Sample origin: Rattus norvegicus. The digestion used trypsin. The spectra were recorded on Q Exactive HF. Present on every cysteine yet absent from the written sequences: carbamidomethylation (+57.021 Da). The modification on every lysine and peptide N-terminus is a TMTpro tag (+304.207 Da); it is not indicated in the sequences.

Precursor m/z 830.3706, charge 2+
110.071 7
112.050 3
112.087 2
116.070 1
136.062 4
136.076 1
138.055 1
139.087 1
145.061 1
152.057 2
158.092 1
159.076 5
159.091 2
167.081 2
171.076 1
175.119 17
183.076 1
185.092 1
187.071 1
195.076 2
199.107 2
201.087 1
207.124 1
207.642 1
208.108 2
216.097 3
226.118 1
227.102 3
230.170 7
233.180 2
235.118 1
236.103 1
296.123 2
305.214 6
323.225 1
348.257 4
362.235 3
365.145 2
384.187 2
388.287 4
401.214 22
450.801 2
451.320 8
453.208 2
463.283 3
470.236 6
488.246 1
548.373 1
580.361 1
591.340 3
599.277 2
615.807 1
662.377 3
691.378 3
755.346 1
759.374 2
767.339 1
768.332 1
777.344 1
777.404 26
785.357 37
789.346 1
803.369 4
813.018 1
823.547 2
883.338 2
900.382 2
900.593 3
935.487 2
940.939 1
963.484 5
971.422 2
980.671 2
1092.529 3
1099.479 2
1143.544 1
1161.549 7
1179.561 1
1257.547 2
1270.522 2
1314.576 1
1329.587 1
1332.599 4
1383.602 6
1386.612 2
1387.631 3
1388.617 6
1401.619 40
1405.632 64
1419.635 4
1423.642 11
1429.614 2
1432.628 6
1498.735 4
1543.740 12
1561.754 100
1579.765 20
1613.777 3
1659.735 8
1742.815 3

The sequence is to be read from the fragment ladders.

Precursor (2+) at m/z 830.3706: neutral mass 1658.727 Da.

y series | from C-terminus | start H2O + H+ (19.018):
y1 175.119: +156.101 = R
y3 401.214: +226.095 = a gap that may be E + P (this step gives no order)
y(n) 883.338: +482.124 = a stretch that the mass alone does not identify
Going from the last y ion to the whole peptide (MH+): 776.40 = a stretch that the mass alone does not identify

The b ions, taken from the N-terminus, build up from a proton (1.007):
b1 362.235: +361.228 = G with the terminal +304.21
b2 463.283: +101.048 = T
b3 591.340: +128.057 = Q
b4 662.377: +71.037 = A
b5 777.404: +115.027 = D
b6 963.484: +186.080 = W
b7 1092.529: +129.045 = E

Given the precursor mass, the b ion at 1092.529 and the y ion at 401.214 break bonds that are 167.00 apart: S(+79.97)

Together the steps give GTQADWES[+79.9663][gap 226.095]R, with each open stretch written as its mass.

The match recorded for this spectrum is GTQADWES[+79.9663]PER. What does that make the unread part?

226.095: PE, 226.095 by calculation
The whole peptide comes to 1658.726 Da, against 1658.727 measured.

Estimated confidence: high
Ion assignments:
175.119	y1
401.214	y3
883.338	y6
362.235	b1
463.283	b2
591.340	b3
662.377	b4
777.404	b5
963.484	b6
1092.529	b7
158.092	y1-NH3
384.187	y3-NH3
470.236	y4-H3PO4
599.277	y5-H3PO4
785.357	y6-H3PO4
900.382	y7-H3PO4
971.422	y8-H3PO4
1099.479	y9-H3PO4
1161.549	b8-H3PO4
1387.631	b10-H3PO4
935.487	a6
1659.735	p
112.087	imm. R-NH3
159.091	imm. W
305.214	intact tag